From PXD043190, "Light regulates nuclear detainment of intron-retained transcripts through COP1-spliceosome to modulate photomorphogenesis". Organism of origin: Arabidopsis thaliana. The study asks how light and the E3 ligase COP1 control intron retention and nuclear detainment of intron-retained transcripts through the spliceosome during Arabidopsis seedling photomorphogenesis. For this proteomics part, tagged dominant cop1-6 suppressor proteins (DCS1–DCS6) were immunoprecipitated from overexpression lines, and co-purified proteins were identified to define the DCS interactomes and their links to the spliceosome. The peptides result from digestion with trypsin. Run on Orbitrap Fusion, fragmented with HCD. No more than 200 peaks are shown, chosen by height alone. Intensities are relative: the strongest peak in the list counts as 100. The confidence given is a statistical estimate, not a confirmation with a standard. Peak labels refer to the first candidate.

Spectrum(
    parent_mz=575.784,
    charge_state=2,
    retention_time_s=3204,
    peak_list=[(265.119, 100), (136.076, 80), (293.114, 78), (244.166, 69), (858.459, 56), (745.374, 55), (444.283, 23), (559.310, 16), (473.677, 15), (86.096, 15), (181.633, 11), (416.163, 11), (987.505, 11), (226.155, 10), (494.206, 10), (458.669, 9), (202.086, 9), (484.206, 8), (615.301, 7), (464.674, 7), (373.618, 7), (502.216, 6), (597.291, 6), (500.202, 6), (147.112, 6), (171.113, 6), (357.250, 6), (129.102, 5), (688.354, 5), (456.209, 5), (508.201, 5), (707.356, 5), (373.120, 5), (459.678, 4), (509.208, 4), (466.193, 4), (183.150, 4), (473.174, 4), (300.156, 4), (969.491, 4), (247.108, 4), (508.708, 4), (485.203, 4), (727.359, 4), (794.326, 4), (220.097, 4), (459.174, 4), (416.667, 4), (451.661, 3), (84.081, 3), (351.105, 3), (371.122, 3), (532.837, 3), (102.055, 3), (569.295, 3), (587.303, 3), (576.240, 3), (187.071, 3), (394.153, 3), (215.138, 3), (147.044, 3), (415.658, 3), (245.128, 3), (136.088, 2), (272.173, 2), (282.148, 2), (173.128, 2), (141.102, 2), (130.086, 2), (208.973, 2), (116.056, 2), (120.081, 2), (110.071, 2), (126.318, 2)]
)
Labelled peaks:
| m/z | ion |
|---|---|
| 147.112 | y1 |
| 244.166 | y2 |
| 357.250 | y3 |
| 444.283 | y4 |
| 559.310 | y5 |
| 688.354 | y6 |
| 745.374 | y7 |
| 858.459 | y8 |
| 987.505 | y9 |
| 293.114 | b2 |
| 794.326 | b7 |
| 129.102 | y1-H2O |
| 130.086 | y1-NH3 |
| 226.155 | y2-H2O |
| 727.359 | y7-H2O |
| 969.491 | y9-H2O |
| 265.119 | a2 |
| 171.113 | internal IG |
| 187.071 | internal GE |
| 282.148 | internal EIG-H2O |
| 300.156 | internal EIG |
| 84.081 | imm. K-NH3 |
| 86.096 | imm. L/I |
| 102.055 | imm. E |
| 136.076 | imm. Y |
ID: YEIGEN(+0.98)SIPK
Est. probability: 99%
Modified residues: deamidation on N6 | Monoisotopic mass: 1149.5554 Da | Share of listed intensity explained: 71% | Bonds covered: 9 of 9 | Precursor neutral mass: 1149.553 Da | Stretches of unproven order: none